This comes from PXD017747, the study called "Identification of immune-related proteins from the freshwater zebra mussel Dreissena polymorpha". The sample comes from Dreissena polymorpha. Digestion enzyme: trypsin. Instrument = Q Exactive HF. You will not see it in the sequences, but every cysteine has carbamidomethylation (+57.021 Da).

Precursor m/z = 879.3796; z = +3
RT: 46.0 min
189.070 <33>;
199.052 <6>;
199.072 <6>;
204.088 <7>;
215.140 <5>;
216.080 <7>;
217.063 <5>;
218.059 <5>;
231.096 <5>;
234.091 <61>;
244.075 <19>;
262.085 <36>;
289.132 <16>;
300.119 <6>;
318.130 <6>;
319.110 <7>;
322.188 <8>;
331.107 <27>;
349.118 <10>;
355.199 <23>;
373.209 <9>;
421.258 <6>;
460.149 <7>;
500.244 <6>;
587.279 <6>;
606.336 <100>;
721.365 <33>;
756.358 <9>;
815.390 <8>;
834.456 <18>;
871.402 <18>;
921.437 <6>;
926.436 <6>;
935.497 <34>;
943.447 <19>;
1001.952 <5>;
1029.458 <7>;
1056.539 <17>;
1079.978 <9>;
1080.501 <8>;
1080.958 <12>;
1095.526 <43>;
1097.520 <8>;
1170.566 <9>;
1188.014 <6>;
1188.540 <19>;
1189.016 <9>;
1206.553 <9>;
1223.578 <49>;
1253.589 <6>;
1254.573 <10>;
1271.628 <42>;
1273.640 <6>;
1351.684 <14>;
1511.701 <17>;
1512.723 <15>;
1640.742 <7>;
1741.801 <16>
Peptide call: CTSETGCVTECKQCTIDGQVFR - 99%
Mass error: +1.3 ppm
Intensity explained: 65%
Cleavages seen: 16 of 21
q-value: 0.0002
Measured neutral mass: 2635.117 Da
Peak assignments:
y_2	322.188
y_3	421.258
y_5	606.336
y_6	721.365
y_7	834.456
y_8	935.497
y_9	1095.526
y_10	1223.578
y_11	1351.684
y_12	1511.701
y_12++	756.358
y_13	1640.742
y_14	1741.801
y_14++	871.402
y_17++	1029.458
y_18++	1079.978
y_20++	1188.014
b_2	262.085
b_3	349.118
y_10-NH3	1206.553
b_2-H2O	244.075
b_3-H2O	331.107
b_4-H2O	460.149
a_2	234.091
int(TI)	215.140
int(GC)	218.059
int(ET)	231.096
int(CK)	289.132
int(TSE-H2O)	300.119
int(TSE)	318.130